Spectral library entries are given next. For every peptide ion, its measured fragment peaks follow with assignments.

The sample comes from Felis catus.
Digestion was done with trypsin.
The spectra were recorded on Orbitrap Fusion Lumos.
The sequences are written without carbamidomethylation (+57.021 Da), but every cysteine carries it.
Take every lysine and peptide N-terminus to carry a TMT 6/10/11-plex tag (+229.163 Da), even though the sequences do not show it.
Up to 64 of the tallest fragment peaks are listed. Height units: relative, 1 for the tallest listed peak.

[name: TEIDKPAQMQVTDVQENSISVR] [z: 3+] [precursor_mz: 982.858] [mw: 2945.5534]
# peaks
100.173:0.102 100.344:0.114 101.371:0.091 109.855:0.098 113.266:0.098
123.965:0.108 131.598:0.109 131.617:0.116 135.381:0.116 141.736:0.123
153.498:0.115 157.175:0.136 158.960:0.131 175.118:0.199 [y1] 189.135:0.160
200.738:0.157 204.915:0.181 209.100:0.144 218.056:0.153 230.169:0.607 [tag ion]
232.885:0.173 271.989:0.150 300.418:0.145 376.275:0.309 443.261:0.226
460.258:0.254 [b2] 507.915:0.157 523.316:0.324 [b5^2] 571.844:0.241 [b6^2] 671.390:0.579 [b8^2]
675.380:0.286 [y6] 682.172:0.185 688.368:1.000 [b4] 736.914:0.389 [b9^2] 774.997:0.164
786.945:0.334 800.942:0.593 [b10^2] 821.466:0.216 850.476:0.365 [b11^2] 958.512:0.572 [b13^2]
977.181:0.307 [parent-17^3] 1031.551:0.511 [y9] 1130.100:0.295 [y18^2] 1135.578:0.183 1146.570:0.237 [y10]
1247.620:0.441 [y11] 1346.684:0.336 [y12] 1386.701:0.247 1395.215:0.641 1402.273:0.187
1653.512:0.179 1901.891:0.198
END
Est. probability: 99%

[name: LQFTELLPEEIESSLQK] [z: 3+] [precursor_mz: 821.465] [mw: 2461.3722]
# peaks
102.054:0.059 [imm E] 110.071:0.057 120.080:0.088 [imm F] 136.075:0.063 178.240:0.046
197.128:0.040 199.107:0.160 [PE-28 internal] 213.086:0.031 215.138:0.079 [EL-28 internal] 225.122:0.043 [EL-18 internal]
227.102:0.363 [PE internal] 230.169:0.289 [tag ion] 243.132:0.068 [EL internal] 259.091:0.058 [EE internal] 315.258:0.035 [a1]
328.149:0.066 338.133:0.032 [PEE-18 internal] 343.253:0.076 [b1] 351.212:0.086 354.164:0.032 [EEI-18 internal]
356.144:0.706 [PEE internal] 372.176:0.046 [EEI internal] 376.275:0.660 [y1] 382.134:0.044 415.732:0.096
439.562:0.031 441.232:0.070 469.228:0.153 [LPEE internal] 471.311:0.152 [b2] 473.328:0.033
481.281:0.042 486.321:0.036 [y2-18] 487.306:0.130 [y2-17] 504.333:0.679 [y2] 538.331:0.033
551.344:0.041 570.272:0.033 570.380:0.068 598.271:0.098 [PEEIE internal] 617.416:0.220 [y3]
618.377:0.078 [b3] 686.371:0.040 695.377:0.034 701.415:0.069 [b4-18] 704.448:0.272 [y4]
719.425:0.108 [b4] 791.479:0.396 [y5] 831.461:0.038 848.468:0.786 [b5] 902.512:0.043 [y6-18]
903.510:0.053 920.521:0.282 [y6] 933.556:0.092 [a6] 961.551:0.836 [b6] 962.554:0.865 [b6 isotope]
1033.604:0.108 [y7] 1046.640:0.056 [a7] 1074.635:0.830 [b7] 1075.638:1.000 [b7 isotope] 1162.642:0.081 [y8]
1301.733:0.038 1388.740:0.083 [y10] 1389.745:0.165 1430.772:0.080
END
Est. probability: 99%